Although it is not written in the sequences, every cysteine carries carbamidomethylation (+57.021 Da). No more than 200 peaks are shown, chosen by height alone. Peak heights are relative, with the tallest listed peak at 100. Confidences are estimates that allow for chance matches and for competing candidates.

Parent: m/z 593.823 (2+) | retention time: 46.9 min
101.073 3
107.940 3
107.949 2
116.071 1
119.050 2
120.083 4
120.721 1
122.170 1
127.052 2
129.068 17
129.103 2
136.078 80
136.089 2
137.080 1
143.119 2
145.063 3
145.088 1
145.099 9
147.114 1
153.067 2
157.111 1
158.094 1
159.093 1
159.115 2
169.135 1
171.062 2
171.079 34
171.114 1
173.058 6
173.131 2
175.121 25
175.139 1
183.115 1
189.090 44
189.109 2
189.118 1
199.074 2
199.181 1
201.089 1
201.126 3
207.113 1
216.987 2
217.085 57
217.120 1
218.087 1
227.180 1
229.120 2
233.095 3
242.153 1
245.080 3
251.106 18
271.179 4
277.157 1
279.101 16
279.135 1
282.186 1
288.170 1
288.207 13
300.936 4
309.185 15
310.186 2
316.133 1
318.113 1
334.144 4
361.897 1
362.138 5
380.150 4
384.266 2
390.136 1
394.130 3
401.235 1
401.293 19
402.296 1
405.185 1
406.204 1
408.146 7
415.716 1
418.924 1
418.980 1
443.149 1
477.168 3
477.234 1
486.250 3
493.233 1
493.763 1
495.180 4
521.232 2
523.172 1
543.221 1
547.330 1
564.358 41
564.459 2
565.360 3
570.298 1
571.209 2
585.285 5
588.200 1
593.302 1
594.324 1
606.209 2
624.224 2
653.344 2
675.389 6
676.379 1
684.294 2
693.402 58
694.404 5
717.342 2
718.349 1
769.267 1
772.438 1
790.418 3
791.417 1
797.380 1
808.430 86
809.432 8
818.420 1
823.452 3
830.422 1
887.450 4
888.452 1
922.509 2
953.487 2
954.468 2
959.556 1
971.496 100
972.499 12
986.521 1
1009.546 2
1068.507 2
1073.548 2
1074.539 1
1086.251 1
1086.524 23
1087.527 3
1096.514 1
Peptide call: ISVGIM(ox)YM(ox)IK (probable, 90%)
Modifications: oxidation on M6 and oxidation on M8; Formula: C53H91N11O15S2; Share of listed intensity explained: 13%; Bond coverage: 7 of 9; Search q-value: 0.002; Protein match: DNA-directed RNA polymerase subunit beta (rpoB, A0AAW9JRT0); Residues: 1029-1038; Precursor neutral mass: 1185.631 Da; Order not fixed by the main ion series: Y7-I9
What each peak is: 129.103 y1-H2O; 136.078 immonium Y; 137.080 immonium Y 13C; 147.114 y1; 173.131 a2; 183.115 b2-H2O; 201.126 b2; 282.186 b3-H2O; 415.716 y6 2+; 493.763 y8 2+; 570.298 y4; 653.344 y5-CH4SO; 717.342 y5; 718.349 y5 13C; 823.452 y7-CH4SO; 830.422 y6; 887.450 y7; 888.452 y7 13C; 986.521 y8; 1009.546 y9-CH4SO; 1073.548 y9
Another precursor seems to contribute: TDYDEYLIR [z=2] - 175.121 y1; 217.085 b2; 288.207 y2; 380.150 b3; 401.293 y3; 495.180 b4; 564.358 y4; 624.224 b5; 693.402 y5; 808.430 y6; 971.496 y7; 1086.524 y8

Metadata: Sample conditions: material: bacterial cells; medium: meat simulation medium; time: exponential growth phase. Protease for the digest: trypsin. Which instrument and fragmentation? Q Exactive HF-X and HCD.